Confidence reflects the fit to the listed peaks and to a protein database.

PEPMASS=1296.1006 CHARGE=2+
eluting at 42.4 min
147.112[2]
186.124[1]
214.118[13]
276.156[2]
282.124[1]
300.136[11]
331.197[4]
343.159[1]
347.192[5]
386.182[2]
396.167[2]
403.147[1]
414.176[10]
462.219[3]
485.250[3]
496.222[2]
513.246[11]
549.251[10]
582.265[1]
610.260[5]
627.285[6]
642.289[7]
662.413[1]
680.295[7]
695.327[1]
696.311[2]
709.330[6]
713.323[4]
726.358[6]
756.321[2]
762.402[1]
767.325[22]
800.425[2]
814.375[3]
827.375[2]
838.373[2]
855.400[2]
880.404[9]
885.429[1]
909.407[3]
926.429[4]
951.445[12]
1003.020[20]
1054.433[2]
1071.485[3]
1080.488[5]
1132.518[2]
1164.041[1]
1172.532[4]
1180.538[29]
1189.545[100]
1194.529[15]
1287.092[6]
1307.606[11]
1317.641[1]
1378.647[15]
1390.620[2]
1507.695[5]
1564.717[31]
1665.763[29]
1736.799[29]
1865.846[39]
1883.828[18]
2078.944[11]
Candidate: VNPW[Oxidation]NVEATGEALNEALSMSDAEK
Match probability: 0.70
Could also be: VNP[Oxidation]WNVEATGEALNEALSMSDAEK [0.05]; something else [0.25]
The peaks do not settle the modification site.
Precursor neutral mass: 2590.187 Da
Ion assignments under the best match:
y1 147.112
a2 186.124
b2 214.118
y2 276.156
PW[Oxidation] internal 300.136
NVE internal 343.159
y3 347.192
SDAE internal 403.147
NPW[Oxidation] internal 414.176
y4 462.219
a4 485.250
b4-NH3 496.222
b4 513.246
y5 549.251
b5-NH3 610.260
b5 627.285
PW[Oxidation]NVE internal 642.289
y6 680.295
b6-NH3 709.330
PW[Oxidation]NVEA internal 713.323
b6 726.358
y7 767.325
b7-NH3 838.373
b7 855.400
y8 880.404
b8-NH3 909.407
b8 926.429
y9 951.445
y10 1080.488
y22-H2O^2 1180.538
y22^2 1189.545
y11 1194.529
parent-H2O^2 1287.092
y12 1307.606
y13 1378.647
y14 1507.695
y15 1564.717
y16 1665.763
y17 1736.799
y18 1865.846
y20 2078.944

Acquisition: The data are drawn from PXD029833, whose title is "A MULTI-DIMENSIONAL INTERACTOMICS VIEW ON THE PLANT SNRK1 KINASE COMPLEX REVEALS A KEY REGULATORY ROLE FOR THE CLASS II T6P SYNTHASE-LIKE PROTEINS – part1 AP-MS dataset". This sample is of Arabidopsis thaliana origin. The proteins were cleaved with trypsin.